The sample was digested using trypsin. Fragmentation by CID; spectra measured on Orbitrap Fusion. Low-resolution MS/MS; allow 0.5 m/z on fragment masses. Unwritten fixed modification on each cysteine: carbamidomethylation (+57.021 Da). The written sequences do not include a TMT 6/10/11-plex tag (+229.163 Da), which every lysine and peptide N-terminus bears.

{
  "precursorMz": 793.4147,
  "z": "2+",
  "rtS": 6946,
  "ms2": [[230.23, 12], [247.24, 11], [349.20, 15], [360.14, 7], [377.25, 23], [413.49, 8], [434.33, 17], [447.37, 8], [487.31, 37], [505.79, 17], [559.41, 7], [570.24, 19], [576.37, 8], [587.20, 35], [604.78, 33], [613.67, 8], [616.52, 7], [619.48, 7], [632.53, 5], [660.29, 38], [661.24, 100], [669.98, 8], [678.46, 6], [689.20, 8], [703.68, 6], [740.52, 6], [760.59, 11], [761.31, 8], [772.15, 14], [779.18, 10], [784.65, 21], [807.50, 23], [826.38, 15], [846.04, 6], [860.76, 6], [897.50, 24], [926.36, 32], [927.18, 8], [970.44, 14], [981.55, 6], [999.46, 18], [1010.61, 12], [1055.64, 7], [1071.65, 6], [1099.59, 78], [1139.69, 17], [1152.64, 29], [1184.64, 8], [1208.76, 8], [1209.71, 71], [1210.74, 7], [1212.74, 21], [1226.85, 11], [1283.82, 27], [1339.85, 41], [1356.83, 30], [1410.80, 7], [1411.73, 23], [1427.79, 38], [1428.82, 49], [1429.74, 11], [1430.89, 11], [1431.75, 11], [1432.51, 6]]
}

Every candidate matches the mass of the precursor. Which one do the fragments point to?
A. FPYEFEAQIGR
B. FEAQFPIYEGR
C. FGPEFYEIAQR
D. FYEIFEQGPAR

Option C.

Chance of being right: 99%
Matched peaks:
- a1, 349.20
- b1, 377.25
- b2, 434.33
- y4, 487.31
- y5, 616.52
- a4, 632.53
- b4, 660.29
- y6-H2O, 761.31
- p-H2O(2+), 784.65
- b5, 807.50
- y7, 926.36
- y7 iso1, 927.18
- b6, 970.44
- y8, 1055.64
- a7, 1071.65
- b7, 1099.59
- y9, 1152.64
- a8, 1184.64
- y10, 1209.71
- y10 iso1, 1210.74
- b8, 1212.74
- b9, 1283.82
- b10, 1411.73